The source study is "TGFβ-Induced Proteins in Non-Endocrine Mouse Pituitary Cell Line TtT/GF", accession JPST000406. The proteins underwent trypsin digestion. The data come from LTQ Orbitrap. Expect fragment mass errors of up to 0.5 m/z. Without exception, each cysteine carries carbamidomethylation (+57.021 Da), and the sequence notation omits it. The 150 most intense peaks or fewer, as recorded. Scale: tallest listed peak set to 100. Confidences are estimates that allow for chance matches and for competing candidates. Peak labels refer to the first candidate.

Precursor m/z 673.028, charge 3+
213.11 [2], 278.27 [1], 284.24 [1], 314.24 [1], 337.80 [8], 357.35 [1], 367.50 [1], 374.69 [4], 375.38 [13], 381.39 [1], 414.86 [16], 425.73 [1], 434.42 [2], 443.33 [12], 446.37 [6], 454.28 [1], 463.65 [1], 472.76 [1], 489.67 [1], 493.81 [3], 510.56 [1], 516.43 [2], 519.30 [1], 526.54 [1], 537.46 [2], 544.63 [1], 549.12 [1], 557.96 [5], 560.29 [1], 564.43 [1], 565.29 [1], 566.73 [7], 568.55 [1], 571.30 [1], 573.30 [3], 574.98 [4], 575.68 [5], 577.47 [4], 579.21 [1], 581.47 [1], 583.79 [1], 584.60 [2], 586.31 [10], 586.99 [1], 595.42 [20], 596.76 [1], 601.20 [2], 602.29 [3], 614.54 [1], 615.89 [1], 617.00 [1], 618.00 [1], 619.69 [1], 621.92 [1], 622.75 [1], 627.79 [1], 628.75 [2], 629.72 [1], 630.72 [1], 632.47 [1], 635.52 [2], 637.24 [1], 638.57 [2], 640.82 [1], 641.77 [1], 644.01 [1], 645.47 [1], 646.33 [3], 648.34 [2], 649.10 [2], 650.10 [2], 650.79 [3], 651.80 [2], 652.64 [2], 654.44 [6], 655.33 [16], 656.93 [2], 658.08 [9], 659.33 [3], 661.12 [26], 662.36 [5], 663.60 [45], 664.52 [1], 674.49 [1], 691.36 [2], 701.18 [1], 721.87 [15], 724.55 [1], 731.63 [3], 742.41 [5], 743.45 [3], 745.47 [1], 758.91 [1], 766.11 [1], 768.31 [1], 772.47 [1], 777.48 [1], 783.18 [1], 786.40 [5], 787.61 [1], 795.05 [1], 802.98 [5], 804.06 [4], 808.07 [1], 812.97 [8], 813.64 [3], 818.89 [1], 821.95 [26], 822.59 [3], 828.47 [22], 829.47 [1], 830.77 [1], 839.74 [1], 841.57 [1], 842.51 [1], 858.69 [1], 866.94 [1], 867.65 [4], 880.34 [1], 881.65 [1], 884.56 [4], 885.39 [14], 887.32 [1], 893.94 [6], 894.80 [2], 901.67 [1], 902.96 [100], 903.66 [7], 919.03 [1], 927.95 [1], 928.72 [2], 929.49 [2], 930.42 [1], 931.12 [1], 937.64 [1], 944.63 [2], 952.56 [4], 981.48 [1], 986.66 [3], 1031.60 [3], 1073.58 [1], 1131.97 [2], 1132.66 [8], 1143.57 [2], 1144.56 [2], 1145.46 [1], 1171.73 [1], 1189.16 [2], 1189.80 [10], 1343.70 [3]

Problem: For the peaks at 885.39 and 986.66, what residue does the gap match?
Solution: Delta = 101.27; match: threonine (T) (residue mass 101.05).

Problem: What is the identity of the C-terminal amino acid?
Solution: R = arginine.

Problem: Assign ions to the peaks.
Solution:
| m/z | ion |
|---|---|
| 375.38 | y(3) |
| 446.37 | y(4) |
| 577.47 | y(5) |
| 337.80 | y(6)(2+) |
| 731.63 | y(7) |
| 828.47 | y(8) |
| 414.86 | y(8)(2+) |
| 885.39 | y(9) |
| 443.33 | y(9)(2+) |
| 986.66 | y(10) |
| 493.81 | y(10)(2+) |
| 721.87 | y(15)(2+) |
| 802.98 | y(16)(2+) |
| 902.96 | y(18)(2+) |
| 952.56 | y(19)(2+) |
| 944.63 | b(9) |
| 1031.60 | b(10) |
| 1132.66 | b(11) |
| 1189.80 | b(12) |
| 595.42 | b(12)(2+) |
| 1343.70 | b(14) |
| 786.40 | b(16)(2+) |
| 821.95 | b(17)(2+) |
| 654.44 | b(6)-18 |
| 655.33 | b(6)-17 |
| 663.60 | b(14)-18(2+) |
| 829.47 | y(8) isotope |

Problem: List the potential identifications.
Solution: IVAER(+6)PGTNSTGPGPMAPPR(+6) (99%)

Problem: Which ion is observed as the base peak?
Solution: The signal at m/z 902.96 corresponds to y(18)(2+), namely the last 18 residues (AERPGTNSTGPGPMAPPR), charge 2+.

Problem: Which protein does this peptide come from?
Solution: Transcription intermediary factor 1-beta (Trim28, Q62318), residues 409 to 428.

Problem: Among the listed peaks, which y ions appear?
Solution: y3, y4, y5, y6, y7, y8, y9, y10, y15, y16, y18 and y19.